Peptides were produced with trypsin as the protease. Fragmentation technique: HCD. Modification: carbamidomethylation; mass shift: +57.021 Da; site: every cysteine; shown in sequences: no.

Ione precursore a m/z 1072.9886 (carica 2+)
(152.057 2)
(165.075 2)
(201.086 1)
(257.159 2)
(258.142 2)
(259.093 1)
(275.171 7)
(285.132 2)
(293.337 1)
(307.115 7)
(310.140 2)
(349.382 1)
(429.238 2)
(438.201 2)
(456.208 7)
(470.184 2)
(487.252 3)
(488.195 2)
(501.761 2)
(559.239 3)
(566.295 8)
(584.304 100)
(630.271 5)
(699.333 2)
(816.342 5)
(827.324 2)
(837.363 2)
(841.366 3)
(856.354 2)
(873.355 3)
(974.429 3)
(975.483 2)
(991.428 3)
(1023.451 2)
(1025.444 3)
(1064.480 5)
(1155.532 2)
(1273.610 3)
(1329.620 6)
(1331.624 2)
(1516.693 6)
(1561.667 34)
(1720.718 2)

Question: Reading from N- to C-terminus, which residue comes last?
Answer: K = lysine.

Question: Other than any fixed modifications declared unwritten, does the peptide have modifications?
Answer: Yes, the peptide is modified: deamidation on N1.

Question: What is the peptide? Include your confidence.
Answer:
  N[Deamidated]DKEAAGEGPALYEDPPDQK (confident, 99%)

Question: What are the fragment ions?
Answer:
m/z 201.086: int. EA
m/z 257.159: y2-H2O
m/z 258.142: y2-NH3
m/z 275.171: y2
m/z 310.140: int. DPP
m/z 438.201: int. PPDQ
m/z 470.184: b4-H2O
m/z 487.252: y4
m/z 488.195: b4
m/z 559.239: b5
m/z 566.295: y5-H2O
m/z 584.304: y5
m/z 630.271: b6
m/z 699.333: y6
m/z 816.342: b8
m/z 873.355: b9
m/z 974.429: y8-NH3
m/z 991.428: y8
m/z 1023.451: b11-H2O
m/z 1064.480: prec-NH3²⁺
m/z 1329.620: y12
m/z 1561.667: b15

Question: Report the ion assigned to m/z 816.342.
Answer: The ion b8 gives the peak at m/z 816.342; it corresponds to the first 8 residues (NDKEAAGE), charge 1+.

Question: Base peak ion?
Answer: The ion y5 accounts for m/z 584.304: the last 5 residues (PPDQK), charge 1+.